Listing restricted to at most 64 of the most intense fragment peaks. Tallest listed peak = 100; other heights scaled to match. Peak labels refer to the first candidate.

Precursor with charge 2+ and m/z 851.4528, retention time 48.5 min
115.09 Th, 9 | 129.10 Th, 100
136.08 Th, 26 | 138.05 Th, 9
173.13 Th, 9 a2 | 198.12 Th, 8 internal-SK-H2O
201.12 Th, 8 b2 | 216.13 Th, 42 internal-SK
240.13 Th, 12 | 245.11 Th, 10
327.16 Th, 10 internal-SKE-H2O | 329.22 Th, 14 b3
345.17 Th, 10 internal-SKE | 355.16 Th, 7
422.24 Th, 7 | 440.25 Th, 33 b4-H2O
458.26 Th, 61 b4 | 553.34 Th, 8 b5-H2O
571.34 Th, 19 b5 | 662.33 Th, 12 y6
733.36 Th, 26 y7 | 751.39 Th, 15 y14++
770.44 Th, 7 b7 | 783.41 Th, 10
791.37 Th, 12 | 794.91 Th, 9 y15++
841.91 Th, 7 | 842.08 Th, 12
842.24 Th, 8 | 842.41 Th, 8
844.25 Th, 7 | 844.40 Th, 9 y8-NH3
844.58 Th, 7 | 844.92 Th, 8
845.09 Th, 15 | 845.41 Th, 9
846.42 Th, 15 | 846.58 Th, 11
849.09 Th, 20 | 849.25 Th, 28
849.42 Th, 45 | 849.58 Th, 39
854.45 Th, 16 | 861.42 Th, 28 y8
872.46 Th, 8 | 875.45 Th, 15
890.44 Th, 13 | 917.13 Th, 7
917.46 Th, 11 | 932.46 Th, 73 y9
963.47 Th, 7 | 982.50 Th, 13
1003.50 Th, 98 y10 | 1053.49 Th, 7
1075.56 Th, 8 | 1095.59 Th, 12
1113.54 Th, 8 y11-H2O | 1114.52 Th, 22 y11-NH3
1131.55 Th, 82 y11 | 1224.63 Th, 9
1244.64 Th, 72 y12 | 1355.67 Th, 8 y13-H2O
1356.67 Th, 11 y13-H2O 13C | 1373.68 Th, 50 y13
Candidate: LSKELQAAQARLGADM
Confidence: 0.99
PTMs: none
Formula: C71H124N22O24S
Calculated mass: 1700.8880 Da
Precursor error: +1.8 ppm
Matched intensity: 57%
Bonds covered: 10 of 15
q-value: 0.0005
Source protein: Apolipoprotein E (APOE, P02649)
Taxon: Homo sapiens
Measured neutral mass: 1700.891 Da
Residues the ladder does not order: R11-M16

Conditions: Sampled organism(s): Homo sapiens. Conditions of this sample: material: tumor tissue; clinical group: clear cell renal cell carcinoma; extract: HLA class II peptides (Tü39 and L243 immunoprecipitation). No protease was used to prepare these peptides. Setup: LTQ Orbitrap, HCD.